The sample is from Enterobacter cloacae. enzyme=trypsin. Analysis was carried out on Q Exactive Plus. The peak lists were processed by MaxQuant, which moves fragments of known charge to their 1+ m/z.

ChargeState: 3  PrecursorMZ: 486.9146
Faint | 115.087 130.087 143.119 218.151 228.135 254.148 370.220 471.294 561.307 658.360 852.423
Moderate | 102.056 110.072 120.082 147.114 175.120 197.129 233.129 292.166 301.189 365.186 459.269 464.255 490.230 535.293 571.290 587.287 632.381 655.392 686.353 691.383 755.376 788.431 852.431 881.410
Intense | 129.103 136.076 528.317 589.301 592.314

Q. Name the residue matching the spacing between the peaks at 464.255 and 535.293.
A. Delta = 71.038; match: alanine (A) (residue mass 71.037).

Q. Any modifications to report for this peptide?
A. Yes, the peptide bears oxidation on M11.

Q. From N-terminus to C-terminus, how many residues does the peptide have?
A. Peptide length = 13 residues.

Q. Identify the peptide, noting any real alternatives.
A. ESYKVPYGAVM(ox)AK - almost certain, 99%

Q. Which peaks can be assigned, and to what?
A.
102.056,a1
129.103,y1-18
130.087,y1-17
136.076,imm Y
147.114,y1
197.129,internal-VP
218.151,y2
228.135,internal-GAV
292.166,internal-YK
301.189,y3-64
365.186,y3
464.255,y4
471.294,y5-64
490.230,b4-18
528.317,y6-64
535.293,y5
589.301,b5-18
592.314,y6
686.353,b6-18
691.383,y7-64
755.376,y7
788.431,y8-64
852.431,y8

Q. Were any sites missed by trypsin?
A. The peptide has 1, after K4.

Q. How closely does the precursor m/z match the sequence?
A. Referenced to the computed m/z of 486.9148, the error is -0.3 ppm.